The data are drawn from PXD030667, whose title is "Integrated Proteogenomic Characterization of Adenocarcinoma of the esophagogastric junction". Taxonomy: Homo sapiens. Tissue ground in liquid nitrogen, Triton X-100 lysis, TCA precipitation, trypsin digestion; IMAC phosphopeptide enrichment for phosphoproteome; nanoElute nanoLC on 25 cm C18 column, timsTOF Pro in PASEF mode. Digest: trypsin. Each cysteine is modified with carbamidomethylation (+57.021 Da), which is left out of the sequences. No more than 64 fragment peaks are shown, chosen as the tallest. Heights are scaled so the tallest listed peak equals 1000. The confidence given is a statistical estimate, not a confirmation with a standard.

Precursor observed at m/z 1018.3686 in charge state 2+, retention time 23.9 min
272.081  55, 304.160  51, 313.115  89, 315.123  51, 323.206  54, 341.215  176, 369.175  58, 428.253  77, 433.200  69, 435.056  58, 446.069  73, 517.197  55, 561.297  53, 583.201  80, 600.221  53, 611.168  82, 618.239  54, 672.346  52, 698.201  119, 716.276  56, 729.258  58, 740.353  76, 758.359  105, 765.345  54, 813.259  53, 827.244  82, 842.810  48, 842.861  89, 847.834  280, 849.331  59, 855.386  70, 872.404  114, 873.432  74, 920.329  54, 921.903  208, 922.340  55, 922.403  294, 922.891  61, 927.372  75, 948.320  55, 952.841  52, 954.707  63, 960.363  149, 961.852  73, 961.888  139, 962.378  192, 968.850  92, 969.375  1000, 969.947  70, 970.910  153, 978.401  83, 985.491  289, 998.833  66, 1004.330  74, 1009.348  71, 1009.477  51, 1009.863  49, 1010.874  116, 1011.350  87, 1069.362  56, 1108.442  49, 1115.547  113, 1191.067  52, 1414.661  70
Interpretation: NECIS[Phospho]EDMGDEDKEER (90%)
Modified residues: phosphorylation on S5 | Monoisotopic mass: 2034.7184 Da | Error: +2.1 ppm | Intensity explained: 26% | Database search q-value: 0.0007 | Organism: Homo sapiens
Fragment annotation: 304.160 = y2 | 433.200 = y3 | 561.297 = y4 | 813.259 = b6 | 847.834 = y14-H3PO4++ | 952.841 = y15-NH3++ | 969.375 = prec-H3PO4++ | 1009.348 = prec-H2O++ | 1009.863 = prec-NH3++ | 1108.442 = y9